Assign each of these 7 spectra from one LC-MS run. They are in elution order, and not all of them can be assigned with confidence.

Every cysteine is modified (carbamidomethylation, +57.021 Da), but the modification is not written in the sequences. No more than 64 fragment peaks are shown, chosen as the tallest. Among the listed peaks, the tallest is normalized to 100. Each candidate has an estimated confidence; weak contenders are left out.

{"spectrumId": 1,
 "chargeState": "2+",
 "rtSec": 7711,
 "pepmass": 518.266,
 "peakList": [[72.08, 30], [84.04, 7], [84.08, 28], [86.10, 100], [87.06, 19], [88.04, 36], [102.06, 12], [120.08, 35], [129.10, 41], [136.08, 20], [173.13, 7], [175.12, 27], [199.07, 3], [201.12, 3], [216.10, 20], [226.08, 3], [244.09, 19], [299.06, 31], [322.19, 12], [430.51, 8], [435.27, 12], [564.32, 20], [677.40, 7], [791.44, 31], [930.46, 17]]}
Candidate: NENLEIFR via the M+1 peak
Assignment confidence: 0.99
Modified residues: none
Formula: C45H71N13O15
Intensity explained: 59%
Bonds covered: 6 of 7
Marked peaks: 84.04: immonium E-H2O, 86.10: immonium L/I, 87.06: a1, 102.06: immonium E, 120.08: immonium F, 175.12: y1, 216.10: a2, 226.08: b2-H2O, 244.09: b2, 322.19: y2, 435.27: y3, 564.32: y4, 677.40: y5, 791.44: y6

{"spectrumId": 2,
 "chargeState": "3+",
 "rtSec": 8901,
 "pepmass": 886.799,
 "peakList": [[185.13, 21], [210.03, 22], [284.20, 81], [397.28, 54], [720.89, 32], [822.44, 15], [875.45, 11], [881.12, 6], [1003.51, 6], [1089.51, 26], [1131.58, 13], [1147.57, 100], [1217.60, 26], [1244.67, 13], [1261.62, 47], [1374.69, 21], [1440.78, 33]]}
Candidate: FGEDRANIWKPVLQQDVATQSVR via the M+1 peak
Assignment confidence: 0.90
Modified residues: none
Formula: C117H185N35O36
Intensity explained: 30%
Bonds covered: 6 of 22
Marked peaks: 720.89: y13++, 875.45: y8, 1003.51: y9, 1089.51: b9, 1131.58: y10, 1217.60: b10, 1244.67: y11, 1440.78: y13

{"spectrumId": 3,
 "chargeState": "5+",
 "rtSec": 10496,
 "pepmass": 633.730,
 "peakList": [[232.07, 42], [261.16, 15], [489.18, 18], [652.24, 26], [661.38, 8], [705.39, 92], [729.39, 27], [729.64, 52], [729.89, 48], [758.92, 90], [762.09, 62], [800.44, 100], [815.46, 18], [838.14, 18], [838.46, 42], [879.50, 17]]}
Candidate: ACQEYLDGIDQLKLPHDRIPQLGEINK via the M+1 peak
Assignment confidence: 0.90
Modified residues: only the fixed ones
Formula: C138H223N39O44S
Intensity explained: 74%
Bonds covered: 10 of 26
Marked peaks: 232.07: b2, 261.16: y2, 489.18: b4, 652.24: b5, 705.39: y18+++, 758.92: y13++, 762.09: y20+++, 800.44: y21+++, 815.46: y14++, 838.14: y22+++, 879.50: y15++

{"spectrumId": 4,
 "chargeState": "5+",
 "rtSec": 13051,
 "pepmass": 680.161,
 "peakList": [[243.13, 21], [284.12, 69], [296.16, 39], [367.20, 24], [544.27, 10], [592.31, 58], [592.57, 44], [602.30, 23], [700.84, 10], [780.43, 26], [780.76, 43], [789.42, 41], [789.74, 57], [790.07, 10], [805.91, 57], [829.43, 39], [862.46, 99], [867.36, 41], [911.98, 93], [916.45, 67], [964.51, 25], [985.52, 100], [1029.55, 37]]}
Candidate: SLGGIKDMGGLPDALFVIDVDHERIAITEANK via the M+2 peak
Assignment confidence: 0.60
Marked peaks: 284.12: internal PDA, 544.27: y5-H2O, 789.42: y21+++, 805.91: y14++, 862.46: y15++, 911.98: y16++, 916.45: b10, 985.52: y17++, 1029.55: b11

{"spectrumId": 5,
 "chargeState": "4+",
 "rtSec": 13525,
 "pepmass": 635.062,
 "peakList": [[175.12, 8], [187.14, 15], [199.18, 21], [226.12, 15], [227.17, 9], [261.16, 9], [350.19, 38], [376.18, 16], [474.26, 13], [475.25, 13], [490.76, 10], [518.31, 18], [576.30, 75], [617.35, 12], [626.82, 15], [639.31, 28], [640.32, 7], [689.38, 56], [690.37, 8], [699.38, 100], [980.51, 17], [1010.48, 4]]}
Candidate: YSPAVTALAHWSQDFYPQLGER via the M+1 peak
Assignment confidence: 0.60
Marked peaks: 175.12: y1, 350.19: y6++, 474.26: y4, 699.38: y6

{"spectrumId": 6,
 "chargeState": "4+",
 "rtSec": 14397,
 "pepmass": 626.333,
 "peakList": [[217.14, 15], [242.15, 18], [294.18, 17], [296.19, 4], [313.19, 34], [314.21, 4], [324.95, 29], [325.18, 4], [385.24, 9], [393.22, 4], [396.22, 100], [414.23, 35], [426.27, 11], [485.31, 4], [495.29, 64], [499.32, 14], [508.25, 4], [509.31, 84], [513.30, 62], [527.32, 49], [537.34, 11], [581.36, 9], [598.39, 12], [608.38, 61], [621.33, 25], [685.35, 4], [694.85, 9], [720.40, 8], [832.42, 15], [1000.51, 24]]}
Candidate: QDGRDYKLGIIEIPAFYLDFK via the M+1 peak
Assignment confidence: 0.90
Modified residues: none
Formula: C118H177N27O33
Intensity explained: 13%
Bonds covered: 5 of 20
Marked peaks: 294.18: y2, 508.25: b9-H2O++, 621.33: b11-H2O++, 685.35: y5, 694.85: b12++, 832.42: y6, 1000.51: y8

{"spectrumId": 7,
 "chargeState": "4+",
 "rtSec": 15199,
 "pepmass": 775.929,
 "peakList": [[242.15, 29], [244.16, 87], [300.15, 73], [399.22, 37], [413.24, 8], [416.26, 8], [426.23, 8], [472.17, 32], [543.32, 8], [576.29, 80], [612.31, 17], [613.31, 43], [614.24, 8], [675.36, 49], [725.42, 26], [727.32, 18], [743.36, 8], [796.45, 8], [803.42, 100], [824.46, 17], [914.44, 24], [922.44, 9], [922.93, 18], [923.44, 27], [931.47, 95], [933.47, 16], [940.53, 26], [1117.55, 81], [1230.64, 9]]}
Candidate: FSQHIPGKATVGLLPTIVEDSLNDLPIPK via the M+1 peak
Assignment confidence: 0.45
Also possible: FSQHIPGKATVGLLPTIVEDSLN[Deamidated]DLPIPK (0.10)
The 1 Da shift has two readings: isotope or deamidation.
Marked peaks (best match): 244.16: y2, 612.31: y11-NH3++, 796.45: y7, 824.46: b16++

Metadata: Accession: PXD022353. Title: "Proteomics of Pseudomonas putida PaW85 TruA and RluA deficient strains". This sample is of Pseudomonas putida KT2440 origin. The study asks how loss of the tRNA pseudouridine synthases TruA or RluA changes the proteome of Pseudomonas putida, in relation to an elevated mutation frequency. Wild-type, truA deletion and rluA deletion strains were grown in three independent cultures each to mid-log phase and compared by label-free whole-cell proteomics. Digested with trypsin. Spectrometer: LTQ Orbitrap XL.